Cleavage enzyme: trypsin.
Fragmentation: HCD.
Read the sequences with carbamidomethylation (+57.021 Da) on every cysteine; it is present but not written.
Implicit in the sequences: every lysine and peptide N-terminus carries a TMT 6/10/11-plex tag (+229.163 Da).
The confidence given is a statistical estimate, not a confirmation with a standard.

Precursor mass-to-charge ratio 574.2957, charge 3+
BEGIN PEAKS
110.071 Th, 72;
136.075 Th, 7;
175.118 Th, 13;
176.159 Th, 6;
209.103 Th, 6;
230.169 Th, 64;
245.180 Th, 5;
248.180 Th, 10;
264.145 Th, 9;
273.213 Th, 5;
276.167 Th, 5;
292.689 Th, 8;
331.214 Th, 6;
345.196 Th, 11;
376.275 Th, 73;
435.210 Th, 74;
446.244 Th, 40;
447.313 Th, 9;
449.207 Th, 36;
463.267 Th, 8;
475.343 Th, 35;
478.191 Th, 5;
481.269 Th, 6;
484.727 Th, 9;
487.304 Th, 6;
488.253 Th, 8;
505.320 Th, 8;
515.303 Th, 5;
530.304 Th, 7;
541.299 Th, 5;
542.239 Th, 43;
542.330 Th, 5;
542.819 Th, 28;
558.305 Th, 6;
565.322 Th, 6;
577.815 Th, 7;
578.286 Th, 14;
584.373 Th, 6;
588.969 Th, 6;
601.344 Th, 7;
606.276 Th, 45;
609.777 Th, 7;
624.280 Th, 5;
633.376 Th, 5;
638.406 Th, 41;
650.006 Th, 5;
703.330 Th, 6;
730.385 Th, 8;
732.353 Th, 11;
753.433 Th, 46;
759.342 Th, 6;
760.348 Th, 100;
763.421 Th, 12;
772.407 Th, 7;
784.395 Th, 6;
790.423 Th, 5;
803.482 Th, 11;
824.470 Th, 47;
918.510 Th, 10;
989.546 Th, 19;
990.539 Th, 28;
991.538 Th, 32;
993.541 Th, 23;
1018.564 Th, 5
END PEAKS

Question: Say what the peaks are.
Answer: immonium H 110.071, immonium Y 136.075, int HA 209.103, intact tag 230.169, b1 331.214, y1 376.275, b2 446.244, b6²⁺ 449.207, y2 475.343, y6²⁺ 481.269, b7²⁺ 484.727, b8²⁺ 542.239, y8²⁺ 558.305, a3 578.286, b3 606.276, y3 638.406, b4 703.330, a5 732.353, y4 753.433, b5 760.348, y5 824.470

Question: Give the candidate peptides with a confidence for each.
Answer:
#1 TDCPGHADYVK [0.99]

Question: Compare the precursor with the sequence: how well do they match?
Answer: We calculate m/z 574.2958, so the error is -0.2 ppm.

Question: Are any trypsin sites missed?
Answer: None.

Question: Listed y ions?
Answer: y1, y2, y3, y4, y5, y6 and y8.

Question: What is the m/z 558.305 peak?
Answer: m/z 558.305 is identified as y8²⁺, representing the last 8 residues (PGHADYVK), charge 2+.